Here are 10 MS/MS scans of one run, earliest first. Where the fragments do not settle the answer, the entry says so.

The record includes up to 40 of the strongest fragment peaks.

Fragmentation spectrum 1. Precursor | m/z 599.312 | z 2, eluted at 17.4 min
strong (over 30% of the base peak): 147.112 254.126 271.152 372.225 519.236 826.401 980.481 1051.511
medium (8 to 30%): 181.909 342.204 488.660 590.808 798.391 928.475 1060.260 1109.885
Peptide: NRPLQGC(cam)PGAK
How sure: good
Fragment ions: y1 = 147.112; b2-17 = 254.126; b2 = 271.152; y4 = 372.225; b7 = 826.401; b9 = 980.481; b10 = 1051.511

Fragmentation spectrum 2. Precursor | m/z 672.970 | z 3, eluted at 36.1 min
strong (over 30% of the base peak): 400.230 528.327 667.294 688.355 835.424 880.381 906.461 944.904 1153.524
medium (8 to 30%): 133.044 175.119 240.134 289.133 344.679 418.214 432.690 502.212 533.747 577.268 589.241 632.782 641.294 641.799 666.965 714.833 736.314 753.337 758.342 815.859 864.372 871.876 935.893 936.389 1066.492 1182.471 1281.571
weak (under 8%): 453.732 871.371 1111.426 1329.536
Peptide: KEEDSFQSC(cam)AFC(cam)KPQR
How sure: firm
Fragment ions: immonium C(cam) = 133.044; y1 = 175.119; b2-18 = 240.134; internal C(cam)K = 289.133; y5(2+) = 344.679; y3 = 400.230; y6(2+) = 418.214; b7(2+) = 432.690; y7(2+) = 453.732; b4 = 502.212; y4 = 528.327; y8(2+) = 533.747; y9(2+) = 577.268; b5 = 589.241; y10-17(2+) = 632.782; y10(2+) = 641.294; y10(2+) 13C = 641.799; p-18(3+) = 666.965; p-17(3+) = 667.294; y5 = 688.355; y11(2+) = 714.833; b6 = 736.314; y12(2+) = 758.342; y13(2+) = 815.859; y6 = 835.424; b7 = 864.372; y14-18(2+) = 871.371; y14-17(2+) = 871.876; y14(2+) = 880.381; y7 = 906.461; y15-18(2+) = 935.893; y15-17(2+) = 936.389; y15(2+) = 944.904; y8 = 1066.492; b9 = 1111.426; y9 = 1153.524; b10 = 1182.471; y10 = 1281.571; b11 = 1329.536

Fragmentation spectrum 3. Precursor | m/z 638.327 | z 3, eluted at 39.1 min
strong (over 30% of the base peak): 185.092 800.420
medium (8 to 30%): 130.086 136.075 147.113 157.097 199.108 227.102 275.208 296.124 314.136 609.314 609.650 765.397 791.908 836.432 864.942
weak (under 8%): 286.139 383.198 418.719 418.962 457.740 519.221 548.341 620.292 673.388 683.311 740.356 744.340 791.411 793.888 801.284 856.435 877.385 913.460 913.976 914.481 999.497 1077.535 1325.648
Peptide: SPEPVRFTYAGC(cam)SSVKK
How sure: firm
Fragment ions: y1-17 = 130.086; immonium Y = 136.075; y1 = 147.113; a2 = 157.097; b2 = 185.092; internal PE-28 = 199.108; internal PE = 227.102; y2 = 275.208; a3 = 286.139; b3-18 = 296.124; b3 = 314.136; y7(2+) = 383.198; y8(2+) = 418.719; b8(2+) = 457.740; y5 = 548.341; y16(3+) = 609.314; y16(3+) 13C = 609.650; b12(2+) = 683.311; y7 = 765.397; y14-18(2+) = 791.411; y14-17(2+) = 791.908; y14(2+) = 800.420; y8 = 836.432; y15-17(2+) = 856.435; y15(2+) = 864.942; y16(2+) = 913.460; b8 = 914.481; y9 = 999.497; b9 = 1077.535

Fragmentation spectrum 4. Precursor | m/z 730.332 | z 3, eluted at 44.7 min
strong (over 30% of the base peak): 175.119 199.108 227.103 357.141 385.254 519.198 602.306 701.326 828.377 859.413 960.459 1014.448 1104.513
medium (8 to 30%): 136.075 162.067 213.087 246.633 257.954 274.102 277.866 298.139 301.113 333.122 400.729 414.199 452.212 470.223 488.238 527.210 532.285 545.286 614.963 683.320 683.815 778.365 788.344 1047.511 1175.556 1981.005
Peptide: SGETLQGDPEAGSTEQGC(cam)PLR
How sure: firm
Fragment ions: y1 = 175.119; internal PE-28 = 199.108; internal DP = 213.087; internal PE = 227.103; b3 = 274.102; internal PEA = 298.139; internal QGD = 301.113; b4-18 = 357.141; y3 = 385.254; internal LQGD = 414.199; b5-18 = 470.223; b5 = 488.238; y4 = 545.286; y5 = 602.306; y13(2+) = 701.326; b8 = 788.344; y7 = 859.413; y8 = 960.459; b10 = 1014.448; y10 = 1104.513; y11 = 1175.556

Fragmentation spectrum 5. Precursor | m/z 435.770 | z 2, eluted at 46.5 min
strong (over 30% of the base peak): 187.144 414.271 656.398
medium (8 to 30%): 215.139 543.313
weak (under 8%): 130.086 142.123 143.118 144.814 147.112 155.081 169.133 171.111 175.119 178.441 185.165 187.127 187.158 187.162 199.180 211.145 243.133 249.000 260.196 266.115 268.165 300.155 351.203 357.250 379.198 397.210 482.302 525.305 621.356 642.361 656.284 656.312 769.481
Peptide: TLLEGPLK
How sure: firm
Fragment ions: y1-17 = 130.086; y1 = 147.112; internal GP = 155.081; a2 = 187.144; internal PL = 211.145; b2 = 215.139; internal LE = 243.133; y2 = 260.196; internal GPL = 268.165; internal LEG = 300.155; y3 = 357.250; internal LEGP = 397.210; y4 = 414.271; y5-18 = 525.305; y5 = 543.313; y6 = 656.398; y7 = 769.481

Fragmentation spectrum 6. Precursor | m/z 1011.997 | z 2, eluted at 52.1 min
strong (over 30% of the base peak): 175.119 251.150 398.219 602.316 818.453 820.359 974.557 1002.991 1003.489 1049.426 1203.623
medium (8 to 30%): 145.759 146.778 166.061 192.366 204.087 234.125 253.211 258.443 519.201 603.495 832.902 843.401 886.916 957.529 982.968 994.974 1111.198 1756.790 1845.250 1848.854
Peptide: IHFSGYDNDRPGNLVYR
How sure: good
Fragment ions: y1 = 175.119; b2 = 251.150; b3 = 398.219; y10(2+) = 602.316; y7 = 818.453; b7 = 820.359; b15(2+) = 843.401; y15(2+) = 886.916; y8-17 = 957.529; y8 = 974.557; p-18(2+) = 1002.991; p-17(2+) = 1003.489; b9 = 1049.426; y10 = 1203.623; b16 = 1848.854

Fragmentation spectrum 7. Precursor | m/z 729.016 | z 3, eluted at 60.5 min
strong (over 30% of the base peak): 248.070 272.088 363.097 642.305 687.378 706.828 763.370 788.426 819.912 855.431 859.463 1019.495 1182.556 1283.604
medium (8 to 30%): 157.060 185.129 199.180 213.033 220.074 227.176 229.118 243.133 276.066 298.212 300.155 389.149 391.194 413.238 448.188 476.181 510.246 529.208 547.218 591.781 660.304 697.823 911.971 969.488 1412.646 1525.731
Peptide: SC(cam)DLALLETYC(cam)ATPAKSER
How sure: firm
Fragment ions: internal LA = 185.129; internal LL-28 = 199.180; a2 = 220.074; internal LL = 227.176; internal DL = 229.118; internal LE = 243.133; b2 = 248.070; internal C(cam)D = 276.066; internal LAL = 298.212; internal DLA = 300.155; b3 = 363.097; internal C(cam)DL = 389.149; y3 = 391.194; internal DLAL = 413.238; a4 = 448.188; b4 = 476.181; y9(2+) = 510.246; b5-18 = 529.208; b5 = 547.218; y10(2+) = 591.781; y11(2+) = 642.305; b6 = 660.304; y6 = 687.378; y12-18(2+) = 697.823; y12(2+) = 706.828; y13(2+) = 763.370; y7 = 788.426; y14(2+) = 819.912; y15(2+) = 855.431; y8 = 859.463; y16(2+) = 911.971; y17(2+) = 969.488; y9 = 1019.495; y10 = 1182.556; y11 = 1283.604; y12 = 1412.646; y13 = 1525.731

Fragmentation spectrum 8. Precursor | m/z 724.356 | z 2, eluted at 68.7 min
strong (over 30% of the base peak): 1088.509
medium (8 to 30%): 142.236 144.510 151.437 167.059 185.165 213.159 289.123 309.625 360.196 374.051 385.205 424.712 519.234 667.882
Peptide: VIM(ox)PC(cam)NWWVAR
How sure: tentative
Fragment ions: a2 = 185.165; b2 = 213.159; b3 = 360.196; y8 = 1088.509

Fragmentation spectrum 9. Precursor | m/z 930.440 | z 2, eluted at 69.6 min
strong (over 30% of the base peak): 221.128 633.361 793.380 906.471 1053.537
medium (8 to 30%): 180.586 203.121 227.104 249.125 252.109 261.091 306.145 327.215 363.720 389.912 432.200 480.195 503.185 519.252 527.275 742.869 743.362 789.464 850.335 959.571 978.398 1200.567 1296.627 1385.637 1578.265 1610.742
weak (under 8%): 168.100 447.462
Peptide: HNPTETILFM(ox)GQVMEP
How sure: good
Fragment ions: y2-18 = 227.104; b2 = 252.109; b4-18 = 432.200; internal FM(ox)GQ = 480.195; b9(2+) = 527.275; b13(2+) = 742.869; b7 = 793.380; b8 = 906.471; b9 = 1053.537; b10 = 1200.567; b12 = 1385.637

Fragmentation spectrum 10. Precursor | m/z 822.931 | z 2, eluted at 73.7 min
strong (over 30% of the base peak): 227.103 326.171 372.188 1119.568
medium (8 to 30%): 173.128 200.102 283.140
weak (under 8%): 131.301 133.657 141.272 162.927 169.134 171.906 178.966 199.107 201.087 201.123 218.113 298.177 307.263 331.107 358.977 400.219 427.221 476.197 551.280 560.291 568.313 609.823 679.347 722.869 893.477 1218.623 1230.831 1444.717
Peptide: SLPEVPETIEFEVR
How sure: good
Fragment ions: a2 = 173.128; internal PE-28 = 199.107; b2 = 201.123; internal PE = 227.103; b3 = 298.177; internal PEV = 326.171; b4 = 427.221; y9-18(2+) = 551.280; y9(2+) = 560.291; y10(2+) = 609.823; y5 = 679.347; y12(2+) = 722.869; y7 = 893.477; y9 = 1119.568; y10 = 1218.623; y12 = 1444.717

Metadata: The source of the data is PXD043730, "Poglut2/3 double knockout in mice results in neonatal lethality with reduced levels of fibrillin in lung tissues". Biological source: Mus musculus. The enzyme used for digestion was trypsin. MS instrument: Q Exactive | fragmentation: HCD.